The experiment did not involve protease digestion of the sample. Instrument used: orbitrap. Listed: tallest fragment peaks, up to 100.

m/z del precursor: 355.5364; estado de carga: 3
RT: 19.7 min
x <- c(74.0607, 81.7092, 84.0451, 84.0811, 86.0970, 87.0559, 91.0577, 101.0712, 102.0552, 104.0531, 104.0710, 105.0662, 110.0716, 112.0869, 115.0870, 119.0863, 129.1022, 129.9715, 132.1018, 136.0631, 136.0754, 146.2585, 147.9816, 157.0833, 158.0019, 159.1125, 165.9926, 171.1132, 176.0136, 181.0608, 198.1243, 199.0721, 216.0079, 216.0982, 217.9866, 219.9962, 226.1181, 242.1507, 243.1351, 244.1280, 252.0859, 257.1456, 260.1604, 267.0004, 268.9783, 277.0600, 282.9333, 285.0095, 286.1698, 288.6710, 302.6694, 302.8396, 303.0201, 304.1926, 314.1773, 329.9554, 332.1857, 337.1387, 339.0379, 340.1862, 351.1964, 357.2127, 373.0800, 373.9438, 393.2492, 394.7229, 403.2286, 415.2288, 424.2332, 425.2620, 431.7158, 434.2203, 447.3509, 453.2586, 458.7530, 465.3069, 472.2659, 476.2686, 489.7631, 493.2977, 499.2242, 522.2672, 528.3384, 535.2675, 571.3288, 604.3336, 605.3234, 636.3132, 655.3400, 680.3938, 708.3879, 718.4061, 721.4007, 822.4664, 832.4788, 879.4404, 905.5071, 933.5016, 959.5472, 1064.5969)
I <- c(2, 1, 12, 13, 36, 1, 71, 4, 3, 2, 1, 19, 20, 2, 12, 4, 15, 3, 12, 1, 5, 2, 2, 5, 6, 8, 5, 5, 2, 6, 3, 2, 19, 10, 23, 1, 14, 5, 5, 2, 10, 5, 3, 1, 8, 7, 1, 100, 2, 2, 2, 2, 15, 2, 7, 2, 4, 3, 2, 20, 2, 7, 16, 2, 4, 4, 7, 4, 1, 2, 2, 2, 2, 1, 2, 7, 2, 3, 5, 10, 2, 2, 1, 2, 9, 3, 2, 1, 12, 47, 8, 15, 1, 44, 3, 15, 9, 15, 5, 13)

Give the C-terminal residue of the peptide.
It is leucine or isoleucine (L/I).

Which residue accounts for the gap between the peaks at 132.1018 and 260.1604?
Difference 128.0586, in line with glutamine (Q) (residue mass 128.0586).

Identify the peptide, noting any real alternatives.
SQKARHPQL (prob. 99%)

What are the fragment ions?
84.0451: imm Q-NH3; 84.0811: imm K-NH3; 86.0970: imm L/I; 101.0712: imm Q; 110.0716: imm H; 112.0869: imm R-NH3; 132.1018: y1; 199.0721: b2-NH3; 216.0982: b2; 242.1507: y2-H2O; 243.1351: y2-NH3; 260.1604: y2; 286.1698: b5 2+; 340.1862: y3-NH3; 357.2127: y3; 403.2286: b7 2+; 415.2288: b4; 425.2620: y7 2+; 571.3288: b5; 680.3938: a6; 708.3879: b6; 721.4007: y6; 832.4788: y7-NH3; 905.5071: a8; 933.5016: b8; 1064.5969: precursor

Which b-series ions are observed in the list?
b2, b4, b5, b6, b7 and b8.

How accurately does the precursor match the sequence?
The calculated value is m/z 355.5368, and the resulting error is -1.2 ppm.